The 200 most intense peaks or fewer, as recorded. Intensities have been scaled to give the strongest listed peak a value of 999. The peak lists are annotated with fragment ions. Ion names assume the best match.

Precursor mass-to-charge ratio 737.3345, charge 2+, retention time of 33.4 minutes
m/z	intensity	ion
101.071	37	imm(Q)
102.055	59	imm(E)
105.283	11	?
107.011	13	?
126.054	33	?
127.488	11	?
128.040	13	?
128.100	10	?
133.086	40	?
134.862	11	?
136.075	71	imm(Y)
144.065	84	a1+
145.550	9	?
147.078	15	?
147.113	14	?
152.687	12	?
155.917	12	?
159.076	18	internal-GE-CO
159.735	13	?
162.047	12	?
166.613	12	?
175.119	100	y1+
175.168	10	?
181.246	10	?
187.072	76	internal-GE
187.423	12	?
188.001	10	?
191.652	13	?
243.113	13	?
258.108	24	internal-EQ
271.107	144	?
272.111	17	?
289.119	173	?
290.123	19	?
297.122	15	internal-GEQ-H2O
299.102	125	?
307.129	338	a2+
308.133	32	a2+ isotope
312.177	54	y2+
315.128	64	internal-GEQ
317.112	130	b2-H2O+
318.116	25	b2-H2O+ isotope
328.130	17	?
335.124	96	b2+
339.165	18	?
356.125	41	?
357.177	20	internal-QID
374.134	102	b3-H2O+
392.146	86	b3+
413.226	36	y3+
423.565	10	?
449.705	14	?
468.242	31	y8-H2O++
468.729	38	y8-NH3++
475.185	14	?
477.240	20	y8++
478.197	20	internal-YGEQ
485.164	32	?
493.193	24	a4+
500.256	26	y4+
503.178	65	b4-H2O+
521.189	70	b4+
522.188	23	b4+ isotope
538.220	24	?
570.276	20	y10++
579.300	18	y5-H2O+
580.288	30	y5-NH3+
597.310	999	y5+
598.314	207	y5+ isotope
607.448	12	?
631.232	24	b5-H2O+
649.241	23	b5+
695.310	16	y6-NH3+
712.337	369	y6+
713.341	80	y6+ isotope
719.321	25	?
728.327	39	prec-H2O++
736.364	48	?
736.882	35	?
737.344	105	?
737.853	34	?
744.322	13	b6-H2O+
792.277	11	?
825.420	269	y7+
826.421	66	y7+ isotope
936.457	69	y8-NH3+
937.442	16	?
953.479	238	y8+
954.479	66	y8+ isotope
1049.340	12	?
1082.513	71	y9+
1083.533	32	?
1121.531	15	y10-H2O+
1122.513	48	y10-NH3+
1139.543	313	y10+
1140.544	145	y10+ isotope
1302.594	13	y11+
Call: [+42.0106]-EYGEQIDPSTHR (prob. 99%)
Mods: acetylation on the N-terminus; Molecular formula: C62H92N18O24; Theoretical neutral mass: 1472.6532 Da; Bonds covered: 11 of 11; Species: Homo sapiens; Residues whose order the peaks leave open: none

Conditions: The sample was obtained from Homo sapiens. enzyme=trypsin. Ion dissociation was performed by HCD.